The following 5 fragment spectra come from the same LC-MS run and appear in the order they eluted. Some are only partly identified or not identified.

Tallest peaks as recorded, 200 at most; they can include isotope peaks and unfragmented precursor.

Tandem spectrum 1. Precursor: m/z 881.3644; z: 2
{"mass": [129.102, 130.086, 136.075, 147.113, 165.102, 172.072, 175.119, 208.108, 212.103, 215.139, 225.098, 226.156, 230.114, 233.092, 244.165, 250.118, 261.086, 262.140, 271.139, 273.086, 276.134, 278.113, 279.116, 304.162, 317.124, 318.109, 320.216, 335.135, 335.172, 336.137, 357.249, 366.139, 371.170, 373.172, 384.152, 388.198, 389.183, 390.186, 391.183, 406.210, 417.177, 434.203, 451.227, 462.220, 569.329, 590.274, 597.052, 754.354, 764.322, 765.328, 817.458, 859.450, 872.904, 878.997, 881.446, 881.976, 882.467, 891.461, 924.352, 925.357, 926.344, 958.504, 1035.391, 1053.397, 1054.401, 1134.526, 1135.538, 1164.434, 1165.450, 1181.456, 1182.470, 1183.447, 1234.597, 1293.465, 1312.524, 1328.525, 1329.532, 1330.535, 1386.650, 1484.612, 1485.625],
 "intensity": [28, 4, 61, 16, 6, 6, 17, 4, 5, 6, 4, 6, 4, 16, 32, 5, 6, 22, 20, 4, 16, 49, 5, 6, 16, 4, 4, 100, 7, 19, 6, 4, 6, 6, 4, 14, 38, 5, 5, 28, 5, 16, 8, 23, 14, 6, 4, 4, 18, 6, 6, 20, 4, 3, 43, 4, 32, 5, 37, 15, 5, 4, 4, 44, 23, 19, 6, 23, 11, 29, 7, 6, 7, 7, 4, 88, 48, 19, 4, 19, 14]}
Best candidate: YNGVFQEC[Carbamidomethyl]C[Propionamide]QAEDK (very likely, 90%)
Formula: C73H108N20O27S2; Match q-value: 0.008; Stretches of unproven order: Y1-N2
Annotated peaks: 129.10 y1-H2O, 130.09 y1-NH3, 136.08 immonium Y, 147.11 y1, 172.07 internal NG, 250.12 a2, 261.09 b2-NH3, 262.14 y2, 271.14 internal NGV, 276.13 internal FQ, 278.11 b2, 279.12 b2 M+1, 317.12 b3-H2O, 318.11 b3-NH3, 335.14 b3, 336.14 b3 M+1, 373.17 y3-H2O, 391.18 y3, 406.21 a4, 417.18 b4-NH3, 434.20 b4, 462.22 y4, 590.27 y5, 764.32 y6, 765.33 y6 M+1, 924.35 y7, 925.36 y7 M+1, 1035.39 y8-H2O, 1053.40 y8, 1054.40 y8 M+1, 1164.43 y9-NH3, 1181.46 y9, 1182.47 y9 M+1, 1328.53 y10, 1329.53 y10 M+1, 1330.54 y10 M+2, 1484.61 y12, 1485.63 y12 M+1

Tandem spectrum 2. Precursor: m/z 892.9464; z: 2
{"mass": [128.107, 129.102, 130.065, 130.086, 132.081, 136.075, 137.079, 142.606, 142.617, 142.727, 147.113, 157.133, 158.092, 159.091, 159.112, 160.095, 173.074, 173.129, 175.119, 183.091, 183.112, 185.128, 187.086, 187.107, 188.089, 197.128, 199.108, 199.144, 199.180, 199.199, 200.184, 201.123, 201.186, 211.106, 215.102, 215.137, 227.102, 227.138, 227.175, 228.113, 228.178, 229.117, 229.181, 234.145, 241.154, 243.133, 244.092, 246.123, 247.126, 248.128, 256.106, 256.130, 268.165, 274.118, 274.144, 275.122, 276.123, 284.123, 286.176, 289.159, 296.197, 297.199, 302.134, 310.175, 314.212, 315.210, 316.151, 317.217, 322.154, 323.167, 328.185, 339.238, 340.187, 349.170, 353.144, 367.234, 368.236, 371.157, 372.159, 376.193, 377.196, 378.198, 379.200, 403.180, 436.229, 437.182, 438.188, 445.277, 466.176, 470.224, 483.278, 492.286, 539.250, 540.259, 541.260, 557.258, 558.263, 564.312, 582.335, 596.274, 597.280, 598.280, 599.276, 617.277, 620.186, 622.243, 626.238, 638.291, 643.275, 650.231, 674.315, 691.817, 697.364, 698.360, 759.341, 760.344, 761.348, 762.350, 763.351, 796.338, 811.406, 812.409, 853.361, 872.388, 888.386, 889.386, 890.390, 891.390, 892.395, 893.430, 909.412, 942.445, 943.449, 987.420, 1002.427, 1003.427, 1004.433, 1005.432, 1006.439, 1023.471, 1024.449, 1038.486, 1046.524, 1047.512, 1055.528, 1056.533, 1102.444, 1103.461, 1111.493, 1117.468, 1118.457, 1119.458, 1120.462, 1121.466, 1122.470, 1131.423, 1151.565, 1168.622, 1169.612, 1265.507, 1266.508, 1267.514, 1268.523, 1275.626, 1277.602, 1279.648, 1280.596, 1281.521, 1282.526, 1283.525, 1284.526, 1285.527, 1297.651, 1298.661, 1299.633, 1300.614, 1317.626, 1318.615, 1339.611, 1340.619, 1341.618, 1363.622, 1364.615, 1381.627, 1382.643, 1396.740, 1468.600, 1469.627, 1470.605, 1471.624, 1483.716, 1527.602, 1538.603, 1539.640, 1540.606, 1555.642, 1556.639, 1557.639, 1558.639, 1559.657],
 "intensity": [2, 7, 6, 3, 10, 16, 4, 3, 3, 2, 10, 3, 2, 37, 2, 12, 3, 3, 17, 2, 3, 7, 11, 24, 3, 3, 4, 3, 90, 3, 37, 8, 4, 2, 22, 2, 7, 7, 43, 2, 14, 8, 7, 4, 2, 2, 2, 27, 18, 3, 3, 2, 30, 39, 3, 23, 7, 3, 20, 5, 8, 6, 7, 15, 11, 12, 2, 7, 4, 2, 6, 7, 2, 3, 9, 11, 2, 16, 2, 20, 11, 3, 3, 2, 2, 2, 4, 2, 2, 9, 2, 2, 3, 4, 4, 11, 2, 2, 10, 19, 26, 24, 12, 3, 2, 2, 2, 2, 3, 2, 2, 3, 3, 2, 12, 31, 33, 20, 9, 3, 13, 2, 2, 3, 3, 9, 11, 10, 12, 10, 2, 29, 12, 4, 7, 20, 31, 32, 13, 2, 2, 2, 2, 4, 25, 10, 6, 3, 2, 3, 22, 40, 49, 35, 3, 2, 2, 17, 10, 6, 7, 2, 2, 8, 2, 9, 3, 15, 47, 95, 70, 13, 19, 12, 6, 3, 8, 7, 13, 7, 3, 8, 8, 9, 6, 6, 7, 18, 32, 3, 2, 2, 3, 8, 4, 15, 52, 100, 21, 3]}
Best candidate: DVSSVELLMNN[Deamidated]HQGIK (likely, 80%); or DVSSVELLMN[Deamidated]NHQGIK (long shot, 5%)
Annotated peaks (first sequence): 129.10 y1-H2O, 130.09 y1-NH3, 147.11 y1, 187.11 a2, 215.10 b2, 274.14 a3, 284.12 b3-H2O, 302.13 b3, 317.22 y3, 371.16 b4-H2O, 372.16 b4-H2O M+1, 445.28 y4, 470.22 b5-H2O, 582.34 y5, 617.28 b6, 697.36 y6, 811.41 y7, 812.41 y7 M+1, 942.45 y8, 943.45 y8 M+1, 1055.53 y9, 1056.53 y9 M+1, 1168.62 y10, 1279.65 y11-H2O, 1297.65 y11, 1298.66 y11 M+1, 1396.74 y12

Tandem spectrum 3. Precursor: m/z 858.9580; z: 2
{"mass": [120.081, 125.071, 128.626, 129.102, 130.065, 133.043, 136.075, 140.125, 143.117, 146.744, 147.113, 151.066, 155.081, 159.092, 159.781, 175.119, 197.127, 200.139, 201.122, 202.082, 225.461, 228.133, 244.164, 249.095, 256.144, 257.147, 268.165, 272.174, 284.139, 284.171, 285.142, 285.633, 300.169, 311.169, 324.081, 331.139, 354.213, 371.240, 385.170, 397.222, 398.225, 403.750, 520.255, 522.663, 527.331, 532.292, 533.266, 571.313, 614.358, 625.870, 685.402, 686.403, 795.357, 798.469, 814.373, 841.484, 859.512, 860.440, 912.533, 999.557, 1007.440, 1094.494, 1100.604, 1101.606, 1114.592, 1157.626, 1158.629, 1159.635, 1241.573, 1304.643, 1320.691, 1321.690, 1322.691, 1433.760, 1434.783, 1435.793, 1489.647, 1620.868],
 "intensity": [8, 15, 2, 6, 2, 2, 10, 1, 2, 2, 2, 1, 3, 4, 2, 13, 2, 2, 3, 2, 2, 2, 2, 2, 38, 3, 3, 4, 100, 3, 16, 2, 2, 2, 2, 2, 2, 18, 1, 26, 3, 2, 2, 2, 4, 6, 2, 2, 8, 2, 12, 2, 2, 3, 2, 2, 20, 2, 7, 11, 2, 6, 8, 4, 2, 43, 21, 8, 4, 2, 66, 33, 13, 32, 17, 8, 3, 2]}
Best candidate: PWIYGTSNLASGVPVR (near certain, 99%)
Formula: C79H121N21O22; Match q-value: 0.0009; Stretches of unproven order: P1-W2, N8-L9, G12-V13, P14-V15
Annotated peaks: 136.08 immonium Y, 159.09 immonium W, 175.12 y1, 197.13 internal VP, 200.14 internal NL-CO, 202.08 internal SN, 228.13 internal NL, 256.14 a2, 257.15 a2 M+1, 272.17 internal WI-CO, 284.14 b2, 285.14 b2 M+1, 300.17 internal WI, 354.21 y3-NH3, 371.24 y3, 397.22 b3, 398.23 b3 M+1, 520.26 internal WIYG, 527.33 y5, 614.36 y6, 685.40 y7, 686.40 y7 M+1, 912.53 y9, 999.56 y10, 1100.60 y11, 1101.61 y11 M+1, 1157.63 y12, 1158.63 y12 M+1, 1159.64 y12 M+2, 1320.69 y13, 1321.69 y13 M+1, 1322.69 y13 M+2, 1433.76 y14

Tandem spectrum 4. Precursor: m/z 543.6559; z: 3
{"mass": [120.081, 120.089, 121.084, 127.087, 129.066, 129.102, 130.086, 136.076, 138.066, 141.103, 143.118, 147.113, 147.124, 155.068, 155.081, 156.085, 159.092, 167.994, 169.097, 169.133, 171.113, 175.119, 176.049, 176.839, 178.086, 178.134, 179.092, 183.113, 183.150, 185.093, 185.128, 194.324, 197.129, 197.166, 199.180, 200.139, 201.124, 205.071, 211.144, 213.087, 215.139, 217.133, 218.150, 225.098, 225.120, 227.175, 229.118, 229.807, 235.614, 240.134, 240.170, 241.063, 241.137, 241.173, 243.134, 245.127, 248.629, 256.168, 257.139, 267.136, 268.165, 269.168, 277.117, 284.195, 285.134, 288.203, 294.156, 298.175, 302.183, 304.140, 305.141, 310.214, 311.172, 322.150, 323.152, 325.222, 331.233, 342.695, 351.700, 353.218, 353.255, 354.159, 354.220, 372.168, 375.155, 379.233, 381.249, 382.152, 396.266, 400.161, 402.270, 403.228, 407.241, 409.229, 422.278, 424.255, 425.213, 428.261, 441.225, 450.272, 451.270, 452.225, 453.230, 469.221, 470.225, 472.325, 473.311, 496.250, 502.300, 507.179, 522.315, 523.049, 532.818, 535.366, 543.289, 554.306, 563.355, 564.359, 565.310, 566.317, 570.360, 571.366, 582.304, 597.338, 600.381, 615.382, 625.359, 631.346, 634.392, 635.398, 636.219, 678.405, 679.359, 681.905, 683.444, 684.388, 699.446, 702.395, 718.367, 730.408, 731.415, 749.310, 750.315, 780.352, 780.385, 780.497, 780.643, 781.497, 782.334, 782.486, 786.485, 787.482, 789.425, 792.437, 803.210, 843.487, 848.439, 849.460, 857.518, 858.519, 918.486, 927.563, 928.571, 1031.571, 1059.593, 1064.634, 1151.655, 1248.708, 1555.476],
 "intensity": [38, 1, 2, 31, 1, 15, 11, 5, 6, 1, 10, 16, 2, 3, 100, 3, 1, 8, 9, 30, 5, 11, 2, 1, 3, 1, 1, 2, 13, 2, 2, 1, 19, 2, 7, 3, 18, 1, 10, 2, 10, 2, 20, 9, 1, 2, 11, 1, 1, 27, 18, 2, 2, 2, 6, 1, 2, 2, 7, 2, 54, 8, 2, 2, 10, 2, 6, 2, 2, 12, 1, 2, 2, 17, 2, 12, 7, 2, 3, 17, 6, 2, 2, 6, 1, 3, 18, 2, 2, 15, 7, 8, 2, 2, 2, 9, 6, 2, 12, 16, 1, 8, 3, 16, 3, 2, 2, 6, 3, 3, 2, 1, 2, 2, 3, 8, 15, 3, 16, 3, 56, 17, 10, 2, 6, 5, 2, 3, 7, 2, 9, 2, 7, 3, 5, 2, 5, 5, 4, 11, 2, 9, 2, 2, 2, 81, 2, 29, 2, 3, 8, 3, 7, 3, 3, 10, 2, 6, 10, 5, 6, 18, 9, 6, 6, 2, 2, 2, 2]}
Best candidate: [Delta:H(2)C(2)]-AGILPSHFPLPAAIAK (very likely, 85%)
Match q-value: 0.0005; Stretches of unproven order: A1-G2
Annotated peaks: 120.08 immonium F, 121.08 immonium F M+1, 127.09 a2, 129.10 y1-H2O, 130.09 y1-NH3, 141.10 internal PA-CO, 143.12 internal GI-CO, 147.11 y1, 155.08 b2, 156.09 b2 M+1, 169.10 internal PA, 171.11 internal GI, 183.15 internal LP-CO, 185.09 internal PS, 185.13 internal AI, 199.18 internal IL-CO, 200.14 y2-H2O, 201.12 y2-NH3, 211.14 internal LP, 217.13 internal FP-CO, 218.15 y2, 225.10 internal SH, 227.18 internal IL, 240.13 internal PAA, 240.17 a3, 241.14 internal PAA M+1, 241.17 a3 M+1, 245.13 internal FP, 257.14 internal HF-CO, 268.17 b3, 269.17 b3 M+1, 284.20 internal GIL, 285.13 internal HF, 298.18 internal LPS, 304.14 internal PSH-H2O, 305.14 internal PSH-H2O M+1, 322.15 internal PSH, 323.15 internal PSH M+1, 331.23 y3, 342.70 b7-H2O++, 351.70 b7++, 353.22 internal LPAA, 353.26 a4, 354.22 internal LPAA M+1, 372.17 internal SHF, 379.23 internal PLPA, 381.25 b4, 402.27 y4, 424.26 internal PAAIA, 450.27 internal PLPAA, 469.22 internal PSHF, 470.23 internal PSHF M+1, 473.31 y5, 532.82 y10++, 563.36 internal PLPAAI, 564.36 internal PLPAAI M+1, 570.36 y6, 571.37 y6 M+1, 679.36 internal PSHFPL, 683.44 y7, 684.39 b7-H2O, 702.40 b7, 780.50 y8, 781.50 y8 M+1, 849.46 b8, 927.56 y9, 928.57 y9 M+1, 1059.59 b10, 1151.66 y11, 1248.71 y12

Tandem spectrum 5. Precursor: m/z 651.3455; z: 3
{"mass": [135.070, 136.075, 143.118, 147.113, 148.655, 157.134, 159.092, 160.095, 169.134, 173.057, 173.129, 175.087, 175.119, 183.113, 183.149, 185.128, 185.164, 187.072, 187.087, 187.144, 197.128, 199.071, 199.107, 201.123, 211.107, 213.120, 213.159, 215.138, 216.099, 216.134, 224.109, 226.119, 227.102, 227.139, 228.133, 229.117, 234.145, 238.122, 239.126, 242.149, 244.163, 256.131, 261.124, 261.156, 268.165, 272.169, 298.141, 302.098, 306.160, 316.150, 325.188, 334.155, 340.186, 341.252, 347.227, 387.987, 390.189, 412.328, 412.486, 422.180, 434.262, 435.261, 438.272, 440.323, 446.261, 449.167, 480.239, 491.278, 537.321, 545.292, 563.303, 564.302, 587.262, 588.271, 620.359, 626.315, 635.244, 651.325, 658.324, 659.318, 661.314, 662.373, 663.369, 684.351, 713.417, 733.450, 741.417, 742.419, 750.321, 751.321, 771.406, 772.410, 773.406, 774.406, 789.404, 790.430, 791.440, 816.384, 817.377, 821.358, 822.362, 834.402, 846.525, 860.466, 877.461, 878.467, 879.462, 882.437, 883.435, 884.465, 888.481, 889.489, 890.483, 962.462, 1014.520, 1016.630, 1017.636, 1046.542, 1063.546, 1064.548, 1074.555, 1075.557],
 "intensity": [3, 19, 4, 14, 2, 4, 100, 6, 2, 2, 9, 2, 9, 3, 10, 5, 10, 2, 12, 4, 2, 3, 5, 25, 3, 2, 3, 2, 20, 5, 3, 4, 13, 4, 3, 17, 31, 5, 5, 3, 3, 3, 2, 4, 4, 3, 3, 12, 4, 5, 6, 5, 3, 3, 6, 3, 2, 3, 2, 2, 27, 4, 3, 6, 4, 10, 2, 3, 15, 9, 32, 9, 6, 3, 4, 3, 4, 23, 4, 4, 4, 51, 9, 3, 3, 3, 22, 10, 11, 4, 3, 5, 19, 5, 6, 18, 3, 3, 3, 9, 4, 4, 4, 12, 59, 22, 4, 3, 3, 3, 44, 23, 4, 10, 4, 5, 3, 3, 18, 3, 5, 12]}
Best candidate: KVLVN[Deamidated]GEFWSQVESLSK isolated at M+1 (very likely, 90%)
Formula: C89H139N21O28; Stretches of unproven order: K1-L3, N5-E7
Annotated peaks: 147.11 y1, 159.09 immonium W, 160.10 immonium W M+1, 173.06 internal N[Deamidated]G, 173.13 internal SL-CO, 183.11 internal SL-H2O, 185.16 internal VL-CO, 187.07 internal GE, 201.12 internal SL, 211.11 internal VE-H2O, 213.16 internal VL, 216.10 internal SQ, 216.13 y2-H2O, 228.13 internal QV, 229.12 internal VE, 234.15 y2, 298.14 internal VES-H2O, 302.10 internal N[Deamidated]GE, 306.16 internal FW-CO, 316.15 internal VES, 334.16 internal FW, 341.25 b3, 347.23 y3, 412.33 a4, 434.26 y4, 435.26 y4 M+1, 440.32 b4, 449.17 internal N[Deamidated]GEF, 545.29 y5-H2O, 563.30 y5, 564.30 y5 M+1, 662.37 y6, 713.42 a7, 741.42 b7, 742.42 b7 M+1, 773.41 y7-NH3, 774.41 y7-NH3 M+1, 790.43 y7, 791.44 y7 M+1, 877.46 y8, 878.47 y8 M+1, 888.48 b8, 889.49 b8 M+1, 1063.55 y9, 1064.55 y9 M+1, 1074.56 b9, 1075.56 b9 M+1

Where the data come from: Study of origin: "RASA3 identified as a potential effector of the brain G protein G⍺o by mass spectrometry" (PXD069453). The biological source of the sample is Mus musculus. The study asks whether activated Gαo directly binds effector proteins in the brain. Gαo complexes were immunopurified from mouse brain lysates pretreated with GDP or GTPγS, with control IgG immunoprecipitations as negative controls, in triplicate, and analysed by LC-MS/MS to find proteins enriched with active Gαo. Sample details: material: whole brain lysate immunoprecipitate; treatment: anti-Gαo IP, GDP; dose: 100 µM nucleotide; extract: gel plug in-gel tryptic digest. Enzymatic digestion was performed using trypsin. The instrument in this experiment was Q Exactive Plus; ions were fragmented by HCD.